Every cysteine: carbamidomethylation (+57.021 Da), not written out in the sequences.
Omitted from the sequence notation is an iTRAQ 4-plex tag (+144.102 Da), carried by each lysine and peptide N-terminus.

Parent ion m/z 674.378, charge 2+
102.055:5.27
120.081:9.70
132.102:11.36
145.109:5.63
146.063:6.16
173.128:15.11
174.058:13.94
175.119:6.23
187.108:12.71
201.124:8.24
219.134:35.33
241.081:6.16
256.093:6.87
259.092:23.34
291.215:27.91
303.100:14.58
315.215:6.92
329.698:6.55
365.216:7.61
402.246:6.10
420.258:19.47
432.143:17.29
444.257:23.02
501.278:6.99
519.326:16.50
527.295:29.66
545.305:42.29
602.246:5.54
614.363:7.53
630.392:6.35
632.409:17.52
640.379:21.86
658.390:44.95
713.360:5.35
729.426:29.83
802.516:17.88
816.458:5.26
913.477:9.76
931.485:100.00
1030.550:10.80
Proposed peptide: GLETIASDVVSL
Estimated probability: 0.99
Mods: only the fixed ones; Explained intensity: 61%; Bond coverage: 10 of 11; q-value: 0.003; From protein: Dihydrolipoyllysine-residue acetyltransferase component of pyruvate dehydrogenase complex, mitochondrial (Dlat, Q8BMF4); Protein positions: 528-539; Organism: Mus musculus; Measured neutral mass: 1346.741 Da; Cleavage: one end was not made by the enzyme
Matched peaks: 102.055 Imm-E; 132.102 y1; 145.109 intact tag; 187.108 int VS; 201.124 y2-18; 219.134 y2; 315.215 b2; 444.257 b3; 527.295 b4-18; 545.305 b4; 630.392 a5; 640.379 b5-18; 658.390 b5; 729.426 b6; 816.458 b7; 913.477 b8-18; 931.485 b8; 1030.550 b9

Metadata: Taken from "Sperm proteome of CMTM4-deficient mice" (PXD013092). Sample: Mus musculus. Recorded for this sample: material: sperm; itraq mix: Cmtm4 knockout and wild type. Digested with trypsin. The instrument was Q Exactive.